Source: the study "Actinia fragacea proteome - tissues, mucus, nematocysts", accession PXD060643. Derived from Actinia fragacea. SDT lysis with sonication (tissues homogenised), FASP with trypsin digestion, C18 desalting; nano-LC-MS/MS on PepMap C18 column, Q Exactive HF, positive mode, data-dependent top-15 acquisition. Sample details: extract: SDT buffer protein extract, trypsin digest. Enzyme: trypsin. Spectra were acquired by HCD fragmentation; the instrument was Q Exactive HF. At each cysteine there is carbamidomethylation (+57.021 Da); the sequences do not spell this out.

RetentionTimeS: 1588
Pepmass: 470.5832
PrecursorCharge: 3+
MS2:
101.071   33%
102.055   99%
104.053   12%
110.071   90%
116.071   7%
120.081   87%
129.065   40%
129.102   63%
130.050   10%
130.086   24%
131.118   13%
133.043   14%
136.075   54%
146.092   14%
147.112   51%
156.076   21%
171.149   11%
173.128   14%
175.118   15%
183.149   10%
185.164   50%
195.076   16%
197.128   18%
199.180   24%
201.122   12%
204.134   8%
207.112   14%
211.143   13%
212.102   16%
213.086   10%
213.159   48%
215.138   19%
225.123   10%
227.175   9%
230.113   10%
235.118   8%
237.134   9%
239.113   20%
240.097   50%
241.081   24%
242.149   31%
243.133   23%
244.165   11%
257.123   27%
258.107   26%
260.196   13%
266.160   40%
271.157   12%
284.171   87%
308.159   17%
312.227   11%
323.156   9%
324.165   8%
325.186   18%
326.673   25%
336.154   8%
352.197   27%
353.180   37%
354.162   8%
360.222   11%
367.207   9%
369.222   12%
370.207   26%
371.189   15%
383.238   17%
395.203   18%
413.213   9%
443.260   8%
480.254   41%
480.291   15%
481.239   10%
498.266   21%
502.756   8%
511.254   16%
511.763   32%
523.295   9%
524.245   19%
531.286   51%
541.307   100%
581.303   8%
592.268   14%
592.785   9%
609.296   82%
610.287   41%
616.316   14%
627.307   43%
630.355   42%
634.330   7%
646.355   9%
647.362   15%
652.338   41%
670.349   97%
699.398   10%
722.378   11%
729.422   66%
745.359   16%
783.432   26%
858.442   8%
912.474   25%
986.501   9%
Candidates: {"QQIQELEASVHK": "99%"}
Mods: none
Explained intensity: 56%
Bonds covered: 9 of 11
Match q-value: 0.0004
Neutral mass: 1408.728 Da
Stretches of unproven order: A8-S9
Explained peaks:
- 101.071: a1+
- 102.055: imm E
- 110.071: imm H
- 129.102: y1-H2O+
- 130.086: y1-NH3+
- 147.112: y1+
- 215.138: EL-CO internal
- 225.123: EL-H2O internal
- 230.113: QE-CO internal
- 237.134: VH internal
- 239.113: b2-H2O+
- 240.097: b2-NH3+
- 242.149: QI internal
- 243.133: EL internal
- 257.123: b2+
- 258.107: QE internal
- 266.160: y2-H2O+
- 271.157: y5++
- 284.171: y2+
- 324.165: SVH internal
- 326.673: y6-H2O++
- 352.197: b3-H2O+
- 353.180: b3-NH3+
- 370.207: b3+
- 371.189: IQE internal
- 383.238: y3+
- 395.203: ASVH internal
- 480.254: b4-H2O+
- 481.239: b4-NH3+
- 498.266: b4+
- 511.763: y9-H2O++
- 523.295: y5-H2O+
- 541.307: y5+
- 609.296: b5-H2O+
- 627.307: b5+
- 652.338: y6-H2O+
- 670.349: y6+
- 722.378: b6-H2O+
- 783.432: y7+
- 912.474: y8+